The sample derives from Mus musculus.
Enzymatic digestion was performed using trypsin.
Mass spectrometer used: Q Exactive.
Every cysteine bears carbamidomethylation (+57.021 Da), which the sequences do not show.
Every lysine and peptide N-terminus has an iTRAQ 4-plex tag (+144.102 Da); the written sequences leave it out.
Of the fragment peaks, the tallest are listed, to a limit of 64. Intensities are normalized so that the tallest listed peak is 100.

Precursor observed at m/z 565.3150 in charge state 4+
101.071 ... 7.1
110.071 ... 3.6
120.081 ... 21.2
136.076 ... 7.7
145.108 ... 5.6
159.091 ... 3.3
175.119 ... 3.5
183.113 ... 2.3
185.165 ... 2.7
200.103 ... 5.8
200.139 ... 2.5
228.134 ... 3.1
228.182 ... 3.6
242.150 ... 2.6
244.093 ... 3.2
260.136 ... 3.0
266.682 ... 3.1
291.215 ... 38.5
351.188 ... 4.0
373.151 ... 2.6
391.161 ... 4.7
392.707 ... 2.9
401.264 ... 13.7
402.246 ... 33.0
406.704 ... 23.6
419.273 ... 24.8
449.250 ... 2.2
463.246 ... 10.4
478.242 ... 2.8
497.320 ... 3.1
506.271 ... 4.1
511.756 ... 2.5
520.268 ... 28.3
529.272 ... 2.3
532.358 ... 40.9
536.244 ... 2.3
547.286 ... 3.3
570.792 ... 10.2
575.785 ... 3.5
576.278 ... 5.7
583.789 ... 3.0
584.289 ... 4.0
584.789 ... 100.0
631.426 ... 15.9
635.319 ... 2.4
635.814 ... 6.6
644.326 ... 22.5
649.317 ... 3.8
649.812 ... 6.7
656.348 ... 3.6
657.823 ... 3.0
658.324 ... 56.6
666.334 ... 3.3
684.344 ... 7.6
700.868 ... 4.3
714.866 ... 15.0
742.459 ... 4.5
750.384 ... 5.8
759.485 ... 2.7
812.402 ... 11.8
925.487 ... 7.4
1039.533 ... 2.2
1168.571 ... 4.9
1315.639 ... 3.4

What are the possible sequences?
1. DLSSHQLNEFLAQVLQK | 0.99

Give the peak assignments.
101.07 (Imm-Q) | 110.07 (Imm-H) | 120.08 (Imm-F) | 145.11 (tag ion) | 200.10 (int(AQ)) | 200.14 (int(LN-CO)) | 228.13 (int(LN)) | 242.15 (int(QL)) | 244.09 (int(NE)) | 260.14 (b1) | 266.68 (y3^2) | 291.22 (y1) | 373.15 (int(NEF-H2O)) | 391.16 (int(NEF)) | 401.26 (y2-H2O) | 402.25 (y2-NH3) | 406.70 (b6^2) | 419.27 (y2) | 463.25 (b7^2) | 511.76 (b8-NH3^2) | 520.27 (b8^2) | 529.27 (b4-H2O) | 532.36 (y3) | 547.29 (b4) | 575.79 (b9-H2O^2) | 576.28 (b9-NH3^2) | 584.79 (b9^2) | 631.43 (y4) | 649.32 (b10-H2O^2) | 649.81 (b10-NH3^2) | 656.35 (a5) | 658.32 (b10^2) | 666.33 (b5-H2O) | 684.34 (b5) | 714.87 (b11^2) | 742.46 (y5-NH3) | 750.38 (b12^2) | 759.49 (y5) | 812.40 (b6) | 925.49 (b7) | 1039.53 (b8) | 1168.57 (b9) | 1315.64 (b10)

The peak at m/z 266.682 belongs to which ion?
The peak at m/z 266.682 belongs to y3^2, i.e. the last 3 residues (LQK), charge 2+.

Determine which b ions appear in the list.
b1, b4, b5, b6, b7, b8, b9, b10, b11 and b12.